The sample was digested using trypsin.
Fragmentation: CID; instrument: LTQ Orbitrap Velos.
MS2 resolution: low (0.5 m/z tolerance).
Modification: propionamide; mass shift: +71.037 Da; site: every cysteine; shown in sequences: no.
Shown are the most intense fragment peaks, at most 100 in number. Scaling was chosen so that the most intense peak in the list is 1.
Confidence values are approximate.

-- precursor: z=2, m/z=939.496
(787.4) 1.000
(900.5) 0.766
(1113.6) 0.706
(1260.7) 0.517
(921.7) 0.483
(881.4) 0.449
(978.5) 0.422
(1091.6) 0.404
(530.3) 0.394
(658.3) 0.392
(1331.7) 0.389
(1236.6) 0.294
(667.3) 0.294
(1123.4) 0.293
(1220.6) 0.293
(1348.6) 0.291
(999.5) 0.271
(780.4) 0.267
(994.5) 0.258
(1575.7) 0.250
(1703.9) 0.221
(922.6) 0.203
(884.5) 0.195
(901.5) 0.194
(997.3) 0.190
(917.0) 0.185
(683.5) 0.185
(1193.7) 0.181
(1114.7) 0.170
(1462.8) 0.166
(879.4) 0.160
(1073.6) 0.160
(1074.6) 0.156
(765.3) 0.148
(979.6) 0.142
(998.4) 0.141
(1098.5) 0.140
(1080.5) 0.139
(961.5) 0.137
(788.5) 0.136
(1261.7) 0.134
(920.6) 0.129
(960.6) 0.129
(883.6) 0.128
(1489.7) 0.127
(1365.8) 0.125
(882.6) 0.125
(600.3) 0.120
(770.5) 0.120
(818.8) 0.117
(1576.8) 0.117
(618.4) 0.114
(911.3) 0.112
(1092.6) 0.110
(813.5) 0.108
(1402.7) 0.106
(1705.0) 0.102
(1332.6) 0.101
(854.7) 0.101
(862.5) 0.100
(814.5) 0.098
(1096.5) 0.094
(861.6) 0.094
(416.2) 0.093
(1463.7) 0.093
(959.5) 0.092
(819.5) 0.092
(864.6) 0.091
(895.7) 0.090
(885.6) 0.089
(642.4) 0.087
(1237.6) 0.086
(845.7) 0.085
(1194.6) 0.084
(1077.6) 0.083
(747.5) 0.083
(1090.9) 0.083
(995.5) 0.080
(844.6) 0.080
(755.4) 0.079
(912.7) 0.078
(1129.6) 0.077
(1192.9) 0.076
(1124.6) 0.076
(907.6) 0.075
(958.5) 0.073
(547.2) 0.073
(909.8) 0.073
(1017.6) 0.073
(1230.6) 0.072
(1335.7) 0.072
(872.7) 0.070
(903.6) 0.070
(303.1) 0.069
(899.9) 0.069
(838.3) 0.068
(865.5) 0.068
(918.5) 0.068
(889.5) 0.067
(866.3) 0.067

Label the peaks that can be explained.
303.1 y2
416.2 y3
530.3 y4
658.3 y5
787.4 y6
900.5 y7
999.5 y8
1113.6 y9
1260.7 y10
1331.7 y11
1402.7 y12
1489.7 y13
854.7 y15²⁺
547.2 b6
618.4 b7
765.3 b8
879.4 b9
978.5 b10
1091.6 b11
1220.6 b12
1348.6 b13
1462.8 b14
1575.7 b15
1703.9 b16
1096.5 y9-NH3
600.3 b7-H2O
747.5 b8-H2O
862.5 b9-NH3
961.5 b10-NH3
1073.6 b11-H2O
788.5 y6 iso1
901.5 y7 iso1
979.6 b10 iso1
1092.6 b11 iso1
1114.7 y9 iso1
1261.7 y10 iso1
1332.6 y11 iso1
1463.7 b14 iso1
1576.8 b15 iso1
1705.0 b16 iso1

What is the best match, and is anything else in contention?
VAAFSAAFNVIEQNIQR 99%

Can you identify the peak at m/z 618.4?
At m/z 618.4 the ion is b7, which denotes the first 7 residues (VAAFSAA), charge 1+.

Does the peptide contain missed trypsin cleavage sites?
No.

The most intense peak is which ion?
m/z 787.4 represents y6, namely the last 6 residues (EQNIQR), charge 1+.